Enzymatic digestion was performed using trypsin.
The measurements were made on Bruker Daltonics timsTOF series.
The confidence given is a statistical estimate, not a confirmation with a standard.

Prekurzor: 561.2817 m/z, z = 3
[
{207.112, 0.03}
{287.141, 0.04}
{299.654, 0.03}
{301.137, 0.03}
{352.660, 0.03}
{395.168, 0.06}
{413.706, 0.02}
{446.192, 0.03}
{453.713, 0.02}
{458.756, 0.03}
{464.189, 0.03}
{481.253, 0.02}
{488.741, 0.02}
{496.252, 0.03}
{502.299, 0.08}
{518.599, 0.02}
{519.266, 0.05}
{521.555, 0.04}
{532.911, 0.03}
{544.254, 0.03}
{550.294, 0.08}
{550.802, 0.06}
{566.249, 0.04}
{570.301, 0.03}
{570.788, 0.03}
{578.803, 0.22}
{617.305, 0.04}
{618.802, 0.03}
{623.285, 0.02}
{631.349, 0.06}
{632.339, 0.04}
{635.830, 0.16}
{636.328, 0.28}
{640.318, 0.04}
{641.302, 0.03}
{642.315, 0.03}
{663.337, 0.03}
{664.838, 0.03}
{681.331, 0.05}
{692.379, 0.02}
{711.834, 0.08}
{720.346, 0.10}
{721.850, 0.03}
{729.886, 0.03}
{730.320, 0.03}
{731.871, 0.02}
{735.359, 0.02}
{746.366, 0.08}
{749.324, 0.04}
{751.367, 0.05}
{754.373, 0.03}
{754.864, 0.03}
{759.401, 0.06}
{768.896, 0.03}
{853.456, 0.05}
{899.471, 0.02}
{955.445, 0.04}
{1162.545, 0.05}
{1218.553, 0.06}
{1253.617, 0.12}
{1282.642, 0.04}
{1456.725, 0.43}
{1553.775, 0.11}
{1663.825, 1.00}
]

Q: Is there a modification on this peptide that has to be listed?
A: No reportable modification.

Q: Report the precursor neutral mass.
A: First m/z − 1.00728, then × 3: 1680.823 Da.

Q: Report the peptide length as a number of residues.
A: 14 residues in total.

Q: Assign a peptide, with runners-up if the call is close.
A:
1) QPWNGPSRQEVVER (almost certain)

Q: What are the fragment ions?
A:
- 502.299: y4
- 631.349: y5
- 759.401: y6
- 550.294: y9(2+)
- 578.803: y10(2+)
- 635.830: y11(2+)
- 1456.725: y12
- 1553.775: y13
- 518.599: y13(3+)
- 640.318: b11(2+)
- 754.373: b13(2+)
- 570.301: y10-NH3(2+)
- 1253.617: y11-NH3
- 720.346: y12-NH3(2+)
- 768.896: y13-NH3(2+)
- 395.168: b3-NH3
- 749.324: b7-H2O
- 453.713: b8-NH3(2+)
- 1162.545: b10-H2O
- 681.331: b12-NH3(2+)